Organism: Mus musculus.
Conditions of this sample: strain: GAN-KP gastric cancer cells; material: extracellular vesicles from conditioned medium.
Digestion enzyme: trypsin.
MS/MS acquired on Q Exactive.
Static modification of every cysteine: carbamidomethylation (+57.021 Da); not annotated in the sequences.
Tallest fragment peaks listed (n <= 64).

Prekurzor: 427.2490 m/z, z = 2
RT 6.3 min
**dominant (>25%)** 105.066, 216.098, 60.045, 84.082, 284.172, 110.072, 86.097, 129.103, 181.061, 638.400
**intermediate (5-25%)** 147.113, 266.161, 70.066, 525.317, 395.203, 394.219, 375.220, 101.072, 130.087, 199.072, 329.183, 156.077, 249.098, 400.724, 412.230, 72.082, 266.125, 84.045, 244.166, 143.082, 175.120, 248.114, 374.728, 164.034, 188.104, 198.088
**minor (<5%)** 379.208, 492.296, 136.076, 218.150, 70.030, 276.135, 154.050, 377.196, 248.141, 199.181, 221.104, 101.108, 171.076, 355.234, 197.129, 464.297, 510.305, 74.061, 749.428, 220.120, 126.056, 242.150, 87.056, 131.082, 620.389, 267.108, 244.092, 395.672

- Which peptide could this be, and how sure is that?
  SQLIQHK
Match confidence: secure
Could also be: n/a

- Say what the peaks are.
  m/z 60.05: a1
m/z 84.05: immonium Q-NH3
m/z 84.08: immonium K-NH3
m/z 86.10: immonium L/I
m/z 101.07: immonium Q
m/z 101.11: immonium K
m/z 110.07: immonium H
m/z 129.10: y1-H2O
m/z 130.09: y1-NH3
m/z 147.11: y1
m/z 188.10: a2
m/z 198.09: b2-H2O
m/z 199.07: b2-NH3
m/z 216.10: b2
m/z 242.15: internal QL
m/z 266.13: internal QH
m/z 266.16: y2-H2O
m/z 284.17: y2
m/z 329.18: b3
m/z 355.23: internal QLI
m/z 375.22: y6-NH3^2
m/z 379.21: internal IQH
m/z 394.22: y3-H2O
m/z 395.20: y3-NH3
m/z 412.23: y3
m/z 492.30: internal LIQH
m/z 525.32: y4
m/z 638.40: y5
m/z 749.43: y6-NH3

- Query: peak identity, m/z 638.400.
  At m/z 638.400 the ion is y5, which denotes the last 5 residues (LIQHK), charge 1+.

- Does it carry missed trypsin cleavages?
  No missed cleavages.